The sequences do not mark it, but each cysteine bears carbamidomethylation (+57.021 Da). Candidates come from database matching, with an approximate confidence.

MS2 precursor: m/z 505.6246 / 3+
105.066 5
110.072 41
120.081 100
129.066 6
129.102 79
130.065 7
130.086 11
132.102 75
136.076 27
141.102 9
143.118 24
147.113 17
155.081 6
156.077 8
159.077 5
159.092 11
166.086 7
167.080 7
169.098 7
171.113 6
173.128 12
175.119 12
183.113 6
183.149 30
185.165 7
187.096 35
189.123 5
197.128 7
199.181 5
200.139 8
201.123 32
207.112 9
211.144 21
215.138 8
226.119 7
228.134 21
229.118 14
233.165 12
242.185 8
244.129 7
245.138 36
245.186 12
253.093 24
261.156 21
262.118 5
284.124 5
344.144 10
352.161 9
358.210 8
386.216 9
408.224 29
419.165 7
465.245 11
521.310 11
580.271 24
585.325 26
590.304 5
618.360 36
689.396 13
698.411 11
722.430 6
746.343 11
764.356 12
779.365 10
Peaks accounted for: 147.113 y1, 261.156 y2, 408.224 y3, 521.310 y4, 618.360 y5, 689.396 y6, 242.185 b2, 585.325 b5, 698.411 b6, 129.102 y1-H2O, 130.086 y1-NH3, 244.129 y2-NH3, 344.144 int VED, 358.210 int PIF, 120.081 immonium F
Match: IKVEDIQAPIFNK 0.99
Formula: C70H115N17O20 | Calculated mass: 1513.8504 Da | Precursor mass error: +1.0 ppm | Share of listed intensity explained: 36% | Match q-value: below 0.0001 | Source protein: Obscurin isoform X1 (obscnb, A0AC58ISB4) | Species: Danio rerio | Stretches of unproven order: I1-K2, V3-D5

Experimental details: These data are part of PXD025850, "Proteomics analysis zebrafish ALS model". The sample analysed here came from Danio rerio. Recorded for this sample: material: whole larvae; time: 6 days post fertilization. The proteins were cleaved with trypsin. MS instrument: Q Exactive.